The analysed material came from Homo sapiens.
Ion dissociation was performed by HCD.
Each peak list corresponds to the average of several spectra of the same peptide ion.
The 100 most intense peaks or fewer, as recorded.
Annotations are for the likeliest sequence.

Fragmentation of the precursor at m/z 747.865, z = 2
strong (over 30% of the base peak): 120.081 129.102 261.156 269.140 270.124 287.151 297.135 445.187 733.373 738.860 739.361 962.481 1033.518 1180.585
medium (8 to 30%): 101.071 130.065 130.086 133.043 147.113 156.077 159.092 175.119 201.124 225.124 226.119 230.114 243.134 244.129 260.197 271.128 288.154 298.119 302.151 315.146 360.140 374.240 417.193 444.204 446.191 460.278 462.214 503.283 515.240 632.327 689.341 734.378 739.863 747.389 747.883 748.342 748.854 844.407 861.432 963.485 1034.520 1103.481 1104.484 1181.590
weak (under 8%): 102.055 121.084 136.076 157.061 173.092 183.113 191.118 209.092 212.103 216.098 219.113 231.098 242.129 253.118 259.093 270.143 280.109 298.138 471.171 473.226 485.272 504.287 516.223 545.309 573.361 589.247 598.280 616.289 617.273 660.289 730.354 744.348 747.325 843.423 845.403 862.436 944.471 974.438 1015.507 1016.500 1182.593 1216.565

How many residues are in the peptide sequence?
12 residues long.

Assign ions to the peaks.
{"147.113": "y1 +K", "261.156": "y2 +N", "374.240": "y3 +L", "503.283": "y4 +E", "632.327": "y5 +E", "733.373": "y6 +T", "861.432": "y7 +Q", "962.481": "y8 +T", "1033.518": "y9 +A", "1180.585": "y10 +F", "315.146": "b2 +QW", "462.214": "b3 +F", "129.102": "y1-18", "130.086": "y1-17", "244.129": "y2-17", "485.272": "y4-18", "843.423": "y7-18", "844.407": "y7-17", "944.471": "y8-18", "473.226": "y8-17(2+)", "1015.507": "y9-18", "297.135": "b2-18", "298.119": "b2-17", "444.204": "b3-18", "445.187": "b3-17", "515.240": "b4-18", "516.223": "b4-17", "616.289": "b5-18", "617.273": "b5-17", "744.348": "b6-18", "974.438": "b8-18", "1103.481": "b9-18", "1216.565": "b10-18", "101.071": "a1", "287.151": "a2", "738.860": "prec-18(2+)", "173.092": "int AT", "191.118": "int FA-28", "212.103": "int TQ-18", "219.113": "int FA", "225.124": "int EL-18", "230.114": "int TQ", "231.098": "int TE", "243.134": "int EL", "259.093": "int EE", "360.140": "int TEE", "102.055": "Imm-E", "120.081": "Imm-F", "159.092": "Imm-W", "121.084": "Imm-F 13C", "288.154": "a2 13C", "298.138": "b2-18 13C", "446.191": "b3-17 13C", "504.287": "y4 13C", "734.378": "y6 13C", "739.361": "prec-18(2+) 13C", "739.863": "prec-18(2+) 13C2", "845.403": "y7-17 13C", "862.436": "y7 13C", "963.485": "y8 13C", "1016.500": "y9-18 13C", "1034.520": "y9 13C", "1104.484": "b9-18 13C", "1181.590": "y10 13C", "1182.593": "y10 13C2"}

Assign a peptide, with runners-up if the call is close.
QWFATQTEELNK
Reliability: 99%

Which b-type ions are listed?
b2 and b3.

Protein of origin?
Keratin, type I cuticular Ha4 (KRT34, O76011), residues 245 to 256 (not unique: other genes encoding it, 2).